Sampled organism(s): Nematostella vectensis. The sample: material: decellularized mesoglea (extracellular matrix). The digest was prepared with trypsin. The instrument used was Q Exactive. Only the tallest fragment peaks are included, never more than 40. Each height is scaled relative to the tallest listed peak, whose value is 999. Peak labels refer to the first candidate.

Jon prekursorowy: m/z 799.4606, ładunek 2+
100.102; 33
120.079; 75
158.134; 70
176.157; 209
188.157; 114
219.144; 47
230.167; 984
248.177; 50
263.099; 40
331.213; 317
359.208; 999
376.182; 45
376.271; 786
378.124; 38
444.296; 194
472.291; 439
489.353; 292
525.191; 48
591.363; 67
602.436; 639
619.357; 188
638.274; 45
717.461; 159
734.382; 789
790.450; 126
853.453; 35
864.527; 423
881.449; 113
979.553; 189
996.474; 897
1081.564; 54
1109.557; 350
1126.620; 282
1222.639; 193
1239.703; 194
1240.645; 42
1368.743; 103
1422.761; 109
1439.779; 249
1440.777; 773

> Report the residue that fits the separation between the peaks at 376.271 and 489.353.
The two peaks differ by 113.082; this matches leucine or isoleucine (L/I), residue mass 113.084.

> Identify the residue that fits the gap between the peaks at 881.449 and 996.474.
The observed gap, 115.025, agrees with the residue mass of aspartate (D), 115.027.

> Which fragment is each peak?
y1 at 376.271; y2 at 489.353; y3 at 602.436; y4 at 717.461; y5 at 864.527; y6 at 979.553; y7 at 1126.620; y8 at 1239.703; b1 at 359.208; b2 at 472.291; b3 at 619.357; b4 at 734.382; b5 at 881.449; b6 at 996.474; b7 at 1109.557; b8 at 1222.639; a1 at 331.213; a2 at 444.296; a3 at 591.363; a5 at 853.453; a7 at 1081.564; prec-H2O^2 at 790.450; int. FD at 263.099; int. IFD at 376.182; int. DFD at 378.124; int. FDFD at 525.191; Imm-F at 120.079; cleaved tag at 230.167

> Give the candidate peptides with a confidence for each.
(tmt)-EIFDFDLLK(tmt)
Match confidence: 0.99
Could also be: none in contention

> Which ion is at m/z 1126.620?
Ion y7 is the peak at m/z 1126.620: the last 7 residues (FDFDLLK), charge 1+.